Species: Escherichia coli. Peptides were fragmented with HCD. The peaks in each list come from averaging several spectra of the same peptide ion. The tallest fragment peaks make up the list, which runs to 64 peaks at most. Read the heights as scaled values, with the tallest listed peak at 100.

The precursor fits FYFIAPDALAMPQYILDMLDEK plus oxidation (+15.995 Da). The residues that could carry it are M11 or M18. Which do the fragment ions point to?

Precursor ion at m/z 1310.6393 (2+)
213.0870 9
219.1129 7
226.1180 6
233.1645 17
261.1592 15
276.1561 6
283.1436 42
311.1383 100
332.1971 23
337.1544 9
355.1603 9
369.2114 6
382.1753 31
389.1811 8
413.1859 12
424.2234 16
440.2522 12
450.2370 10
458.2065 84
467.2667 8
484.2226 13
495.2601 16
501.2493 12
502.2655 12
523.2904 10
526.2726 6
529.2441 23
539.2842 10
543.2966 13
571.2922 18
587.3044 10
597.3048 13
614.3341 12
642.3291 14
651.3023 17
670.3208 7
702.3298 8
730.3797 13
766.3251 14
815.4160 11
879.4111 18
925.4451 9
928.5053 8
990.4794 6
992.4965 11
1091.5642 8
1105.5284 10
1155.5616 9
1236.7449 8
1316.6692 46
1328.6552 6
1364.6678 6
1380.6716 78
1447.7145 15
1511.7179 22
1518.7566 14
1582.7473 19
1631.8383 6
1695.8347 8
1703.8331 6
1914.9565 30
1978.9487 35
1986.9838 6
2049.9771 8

FYFIAPDALAMPQYILDM(ox)LDEK, with M18 as the site. A modification at M18 accounts for y5 at 651.3023, y7 at 879.4111 and y11 at 1380.6716, whereas one at M11 does not.

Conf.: 99%
Assigned peaks:
* 213.0870 = int. PD
* 226.1180 = int. PQ
* 233.1645 = int. FI-CO
* 261.1592 = int. FI
* 276.1561 = y2
* 283.1436 = a2
* 311.1383 = b2
* 332.1971 = int. FIA
* 355.1603 = int. APDA
* 389.1811 = int. PQY
* 424.2234 = int. YFI
* 458.2065 = b3
* 495.2601 = int. YFIA
* 502.2655 = int. PQYI
* 543.2966 = a4
* 571.2922 = b4
* 587.3044 = y5-CH4SO
* 614.3341 = a5
* 642.3291 = b5
* 651.3023 = y5
* 702.3298 = y6-CH4SO
* 730.3797 = int. PQYILD
* 766.3251 = y6
* 815.4160 = y7-CH4SO
* 879.4111 = y7
* 925.4451 = b8
* 928.5053 = y8-CH4SO
* 992.4965 = y8
* 1091.5642 = b10-H2O
* 1155.5616 = y9
* 1316.6692 = y11-CH4SO
* 1380.6716 = y11
* 1447.7145 = b13-H2O
* 1511.7179 = y12
* 1518.7566 = y13-CH4SO
* 1582.7473 = y13
* 1631.8383 = y14-CH4SO
* 1695.8347 = y14
* 1914.9565 = y17-CH4SO
* 1978.9487 = y17
* 2049.9771 = y18